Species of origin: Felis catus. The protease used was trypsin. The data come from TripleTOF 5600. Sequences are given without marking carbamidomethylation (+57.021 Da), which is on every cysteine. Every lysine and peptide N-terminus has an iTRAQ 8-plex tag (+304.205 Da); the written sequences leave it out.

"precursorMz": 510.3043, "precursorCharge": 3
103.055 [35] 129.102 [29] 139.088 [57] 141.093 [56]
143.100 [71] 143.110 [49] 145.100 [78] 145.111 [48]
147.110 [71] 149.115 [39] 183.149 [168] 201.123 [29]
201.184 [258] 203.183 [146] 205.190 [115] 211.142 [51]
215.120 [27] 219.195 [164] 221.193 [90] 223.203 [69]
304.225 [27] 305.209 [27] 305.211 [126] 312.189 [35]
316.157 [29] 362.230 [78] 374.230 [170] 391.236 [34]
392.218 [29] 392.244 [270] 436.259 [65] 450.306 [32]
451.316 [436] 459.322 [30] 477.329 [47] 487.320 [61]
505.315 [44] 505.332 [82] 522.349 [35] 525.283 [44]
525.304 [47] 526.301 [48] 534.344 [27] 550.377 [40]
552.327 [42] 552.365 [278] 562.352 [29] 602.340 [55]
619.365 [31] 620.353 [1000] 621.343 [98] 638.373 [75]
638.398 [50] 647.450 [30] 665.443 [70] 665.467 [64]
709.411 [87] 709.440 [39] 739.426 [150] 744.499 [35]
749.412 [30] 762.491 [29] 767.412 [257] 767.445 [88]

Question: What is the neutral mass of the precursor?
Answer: The calculation (m/z − 1.00728) × 3 returns 1527.891 Da.

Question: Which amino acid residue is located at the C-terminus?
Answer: Lysine [K].

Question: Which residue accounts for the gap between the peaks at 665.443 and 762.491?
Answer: The spacing comes out at 97.048. That corresponds to proline (P), residue mass 97.053.

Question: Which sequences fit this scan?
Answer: SIDFPLTK [firm]

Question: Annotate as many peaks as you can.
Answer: 451.316 y1 | 552.365 y2 | 665.443 y3 | 762.491 y4 | 392.244 b1 | 505.332 b2 | 620.353 b3 | 767.412 b4 | 647.450 y3-H2O | 744.499 y4-H2O | 487.320 b2-H2O | 602.340 b3-H2O | 749.412 b4-H2O | 477.329 a2 | 739.426 a4 | 183.149 PL-CO internal | 211.142 PL internal | 312.189 PLT internal | 305.211 whole tag

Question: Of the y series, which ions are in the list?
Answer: y1, y2, y3 and y4.

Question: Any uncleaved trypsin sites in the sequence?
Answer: Zero.

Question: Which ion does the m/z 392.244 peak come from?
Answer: Ion b1 is the peak at m/z 392.244: the first residue (S), charge 1+.

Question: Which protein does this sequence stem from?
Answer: CAAX prenyl protease (ZMPSTE24, A0ABI8AC98), residues 244 to 251.